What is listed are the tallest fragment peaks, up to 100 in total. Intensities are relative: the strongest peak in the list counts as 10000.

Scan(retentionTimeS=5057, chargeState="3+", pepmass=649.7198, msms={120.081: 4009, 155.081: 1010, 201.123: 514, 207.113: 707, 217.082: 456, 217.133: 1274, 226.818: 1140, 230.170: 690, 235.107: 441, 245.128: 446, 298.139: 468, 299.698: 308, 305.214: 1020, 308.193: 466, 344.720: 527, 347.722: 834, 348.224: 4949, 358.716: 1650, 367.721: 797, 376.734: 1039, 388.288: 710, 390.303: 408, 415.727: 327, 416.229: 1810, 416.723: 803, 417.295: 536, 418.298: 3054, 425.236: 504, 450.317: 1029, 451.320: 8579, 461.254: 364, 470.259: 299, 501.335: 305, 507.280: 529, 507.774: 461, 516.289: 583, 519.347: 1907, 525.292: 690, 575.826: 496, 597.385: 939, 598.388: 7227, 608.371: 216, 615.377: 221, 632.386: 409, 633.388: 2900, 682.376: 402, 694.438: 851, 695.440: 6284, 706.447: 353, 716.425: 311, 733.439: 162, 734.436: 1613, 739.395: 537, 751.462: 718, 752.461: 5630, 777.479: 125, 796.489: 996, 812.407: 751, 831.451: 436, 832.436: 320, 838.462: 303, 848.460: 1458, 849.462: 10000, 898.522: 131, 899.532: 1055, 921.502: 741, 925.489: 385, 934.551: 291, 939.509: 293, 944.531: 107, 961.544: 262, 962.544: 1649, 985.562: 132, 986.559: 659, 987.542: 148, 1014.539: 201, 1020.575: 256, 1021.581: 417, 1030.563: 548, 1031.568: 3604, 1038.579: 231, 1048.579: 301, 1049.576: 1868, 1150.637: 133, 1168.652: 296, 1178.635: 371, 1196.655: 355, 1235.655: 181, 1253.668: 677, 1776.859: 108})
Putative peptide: [+304.2071]-VN[+0.9840]YGVTVLTPFK[+304.2071]
Probability correct: 0.45
Lower-ranked matches: [+304.2071]-VN[+0.9840]YGVTVLPTFK[+304.2071] (prob. 0.25); something else (prob. 0.30)
These differ by one swap of neighbours.
Precursor neutral mass: 1946.138 Da
Matched peaks under the best match: 120.081 -> F immonium, 299.698 -> y2^2, 305.214 -> cleaved tag, 348.224 -> y3^2, 451.320 -> y1, 598.388 -> y2, 633.388 -> y9^2, 682.376 -> b3, 695.440 -> y3, 739.395 -> b4, 796.489 -> y4, 838.462 -> b5, 921.502 -> b6-H2O, 939.509 -> b6, 1020.575 -> b7-H2O, 1038.579 -> b7

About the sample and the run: The protein sample was treated with trypsin for digestion. Data acquired on Orbitrap Fusion Lumos.